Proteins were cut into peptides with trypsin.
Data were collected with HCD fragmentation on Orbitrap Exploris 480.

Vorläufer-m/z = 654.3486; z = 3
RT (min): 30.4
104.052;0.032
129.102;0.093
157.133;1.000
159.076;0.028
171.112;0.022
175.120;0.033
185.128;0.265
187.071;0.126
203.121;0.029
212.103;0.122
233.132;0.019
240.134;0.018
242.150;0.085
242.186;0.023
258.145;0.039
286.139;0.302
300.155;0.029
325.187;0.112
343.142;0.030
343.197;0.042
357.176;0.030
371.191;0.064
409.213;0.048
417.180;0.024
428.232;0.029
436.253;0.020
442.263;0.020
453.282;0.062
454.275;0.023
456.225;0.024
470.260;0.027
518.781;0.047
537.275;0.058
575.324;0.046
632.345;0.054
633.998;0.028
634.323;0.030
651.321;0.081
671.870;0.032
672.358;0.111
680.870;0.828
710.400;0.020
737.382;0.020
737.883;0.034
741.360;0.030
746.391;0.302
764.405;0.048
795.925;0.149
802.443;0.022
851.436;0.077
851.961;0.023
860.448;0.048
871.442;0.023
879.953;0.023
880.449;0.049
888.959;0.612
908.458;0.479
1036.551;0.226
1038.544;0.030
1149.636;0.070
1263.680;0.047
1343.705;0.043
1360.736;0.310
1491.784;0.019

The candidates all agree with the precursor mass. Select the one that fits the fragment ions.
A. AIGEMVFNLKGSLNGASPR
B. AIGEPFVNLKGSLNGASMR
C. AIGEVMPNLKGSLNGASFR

C. Matched b and y ion counts: 10 for A, 7 for B and 23 for C.

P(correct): 0.99
Assignments: M immonium 104.052 | a2 157.133 | internal-AS 159.076 | internal-IG 171.112 | y1 175.120 | b2 185.128 | internal-GE 187.071 | internal-PN 212.103 | internal-GSL-18 240.134 | b3 242.150 | internal-LK 242.186 | internal-GSL 258.145 | internal-GEV 286.139 | internal-IGE 300.155 | internal-PNL 325.187 | internal-MPN 343.142 | a4 343.197 | b4 371.191 | internal-GEVM 417.180 | a5 442.263 | internal-PNLK 453.282 | internal-MPNL 456.225 | b5 470.260 | y10^2 518.781 | y5 537.275 | y11^2 575.324 | y12^2 632.345 | y6 651.321 | y13-18^2 671.870 | y13-17^2 672.358 | y13^2 680.870 | y14-18^2 737.382 | y14-17^2 737.883 | y14^2 746.391 | y7 764.405 | y15^2 795.925 | y8 851.436 | y16^2 860.448 | y17-18^2 879.953 | y17-17^2 880.449 | y17^2 888.959 | y9 908.458 | y10 1036.551 | y11 1149.636 | y12 1263.680 | y13-17 1343.705 | y13 1360.736 | y14 1491.784